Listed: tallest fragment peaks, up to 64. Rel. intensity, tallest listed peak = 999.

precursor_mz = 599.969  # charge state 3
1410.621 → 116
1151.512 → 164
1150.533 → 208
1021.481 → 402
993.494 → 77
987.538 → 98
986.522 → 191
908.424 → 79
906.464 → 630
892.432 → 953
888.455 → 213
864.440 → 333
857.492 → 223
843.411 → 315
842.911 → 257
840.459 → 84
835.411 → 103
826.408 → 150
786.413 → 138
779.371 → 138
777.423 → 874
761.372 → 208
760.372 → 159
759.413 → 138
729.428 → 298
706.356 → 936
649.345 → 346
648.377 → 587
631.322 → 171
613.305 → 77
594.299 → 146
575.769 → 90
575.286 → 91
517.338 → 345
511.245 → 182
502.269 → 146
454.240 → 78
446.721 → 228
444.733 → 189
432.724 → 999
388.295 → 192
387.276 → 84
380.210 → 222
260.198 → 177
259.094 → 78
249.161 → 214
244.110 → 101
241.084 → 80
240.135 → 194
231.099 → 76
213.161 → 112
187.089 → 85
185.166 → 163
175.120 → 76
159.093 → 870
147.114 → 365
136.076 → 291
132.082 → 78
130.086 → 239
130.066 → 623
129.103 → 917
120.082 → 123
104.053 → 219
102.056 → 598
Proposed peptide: LYRSEGWEEMEKIK [0.99]
Mods: none
Matched intensity: 74%
Protein: Protein HflC (hflC, A0A4P6I2F2)
Position in protein: 193-206
Fragment assignments: 892.432 b7, 706.356 b6, 129.103 y1-H2O, 777.423 y6, 159.093 imm(W), 906.464 y7, 102.056 imm(E), 648.377 y5, 1021.481 b8, 147.114 y1, 649.345 b5, 517.338 y4, 864.440 a7, 843.411 y13++ isotope, 136.076 imm(Y), 842.911 y13++, 130.086 y1-NH3, 446.721 b7++, 380.210 y6-H2O++, 104.053 imm(M), 249.161 a2, 888.455 y7-H2O, 1150.533 b9, 761.372 y12++, 388.295 y3, 444.733 y7-H2O++, 511.245 b8++, 260.198 y2, 631.322 b5-H2O, 826.408 b13++, 502.269 int(MEKI), 594.299 precursor-NH3+++, 759.413 y6-H2O, 1410.621 b11, 244.110 int(GW), 575.286 y9++, 575.769 b9++, 241.084 int(EE-H2O), 259.094 int(EE), 231.099 int(EE-CO)

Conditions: Sample conditions: material: cells; genotype: wild type; treatment: electron donor: methanol; dose: 20 mM; medium: sulfate basal medium with cobalt and vitamin B12; time: mid-exponential phase. Cleaved with trypsin. Precursors were fragmented using HCD; instrument: Orbitrap Exploris 480.